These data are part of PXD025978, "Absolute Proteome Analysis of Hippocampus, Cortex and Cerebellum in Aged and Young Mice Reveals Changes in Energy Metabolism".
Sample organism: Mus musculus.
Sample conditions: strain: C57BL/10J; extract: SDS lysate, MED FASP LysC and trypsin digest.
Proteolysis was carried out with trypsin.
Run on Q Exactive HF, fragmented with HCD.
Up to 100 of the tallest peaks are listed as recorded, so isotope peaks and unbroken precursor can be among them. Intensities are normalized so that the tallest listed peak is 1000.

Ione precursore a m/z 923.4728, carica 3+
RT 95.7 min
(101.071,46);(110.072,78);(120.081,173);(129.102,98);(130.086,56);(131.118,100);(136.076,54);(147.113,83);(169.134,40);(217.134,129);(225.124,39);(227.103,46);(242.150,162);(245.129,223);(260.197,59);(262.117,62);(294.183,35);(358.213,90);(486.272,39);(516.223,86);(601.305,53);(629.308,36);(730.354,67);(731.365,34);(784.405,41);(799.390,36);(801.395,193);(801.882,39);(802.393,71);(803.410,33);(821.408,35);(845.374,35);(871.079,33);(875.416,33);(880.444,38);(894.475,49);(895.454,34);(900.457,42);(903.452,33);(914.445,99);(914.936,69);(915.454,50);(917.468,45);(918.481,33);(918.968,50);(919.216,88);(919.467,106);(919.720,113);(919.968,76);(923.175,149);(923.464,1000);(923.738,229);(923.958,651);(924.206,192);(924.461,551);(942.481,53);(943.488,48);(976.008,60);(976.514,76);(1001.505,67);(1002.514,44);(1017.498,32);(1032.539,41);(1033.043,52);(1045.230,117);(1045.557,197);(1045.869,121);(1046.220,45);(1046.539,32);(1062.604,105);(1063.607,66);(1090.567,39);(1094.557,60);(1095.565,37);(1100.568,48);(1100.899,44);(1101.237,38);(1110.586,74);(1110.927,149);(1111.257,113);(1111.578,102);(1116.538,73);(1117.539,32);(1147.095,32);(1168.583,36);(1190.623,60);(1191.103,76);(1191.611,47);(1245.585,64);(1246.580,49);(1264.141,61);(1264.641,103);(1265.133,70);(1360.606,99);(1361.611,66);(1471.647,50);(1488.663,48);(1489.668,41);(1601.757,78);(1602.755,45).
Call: LQFSNDIYSTYNLFPPRHLSDIK, probability 90%
Calculated monoisotopic mass: 2767.3970 Da
Mass error: -0.1 ppm
Cleavages seen: 8 of 22
Protein: m7GpppX diphosphatase (Dcps, Q9DAR7)
Residues: 105-127
Species: Mus musculus
Residues whose order the peaks leave open: L1-Q2, F3-S4, N5-D6, S9-F14, P15-D21
Ions assigned: imm. Q 101.071 | imm. H 110.072 | imm. F 120.081 | y1-H2O 129.102 | y1-NH3 130.086 | imm. Y 136.076 | y1 147.113 | b2-NH3 225.124 | b2 242.150 | y2 260.197 | LFP internal 358.213 | y15²⁺ 894.475 | precursor-H2O³⁺ 917.468 | y16²⁺ 976.008 | y16²⁺ iso1 976.514 | y17²⁺ 1032.539 | y17²⁺ iso1 1033.043 | y9 1062.604 | y9 iso1 1063.607 | y19²⁺ 1147.095 | y21²⁺ 1264.141 | y21²⁺ iso1 1264.641 | y21²⁺ iso2 1265.133